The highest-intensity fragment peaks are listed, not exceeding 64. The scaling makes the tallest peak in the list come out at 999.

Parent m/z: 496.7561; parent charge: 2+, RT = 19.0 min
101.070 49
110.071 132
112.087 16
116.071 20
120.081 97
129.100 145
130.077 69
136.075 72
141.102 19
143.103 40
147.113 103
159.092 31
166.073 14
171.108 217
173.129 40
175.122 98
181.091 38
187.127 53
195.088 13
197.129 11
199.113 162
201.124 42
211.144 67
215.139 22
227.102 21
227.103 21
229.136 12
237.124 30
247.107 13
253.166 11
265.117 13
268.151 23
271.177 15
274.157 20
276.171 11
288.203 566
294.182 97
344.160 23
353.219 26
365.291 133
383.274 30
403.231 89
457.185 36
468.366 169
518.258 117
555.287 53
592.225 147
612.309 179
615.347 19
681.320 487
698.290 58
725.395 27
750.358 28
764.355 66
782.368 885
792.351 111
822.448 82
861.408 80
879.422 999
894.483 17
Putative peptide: IPTYDDLR
ID confidence: 99%
Formula: C44H69N11O15 | Precursor mass error: +0.2 ppm | Explained intensity: 60% | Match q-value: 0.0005 | Neutral mass: 991.498 Da | Order not shown by the fragments: L7-R8
Peak annotations: {"879.42": "y7+", "782.37": "y6+", "288.20": "y2+", "681.32": "y5+", "592.23": "int(PTYDD)", "518.26": "y4+", "294.18": "b3-H2O+", "403.23": "y3+", "861.41": "y7-H2O+", "136.08": "immonium Y", "211.14": "b2+", "764.36": "y6-H2O+", "237.12": "int(TY-CO)", "112.09": "immonium R-NH3", "271.18": "y2-NH3+", "265.12": "int(TY)", "247.11": "int(TY-H2O)"}

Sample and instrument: Cleavage enzyme: trypsin.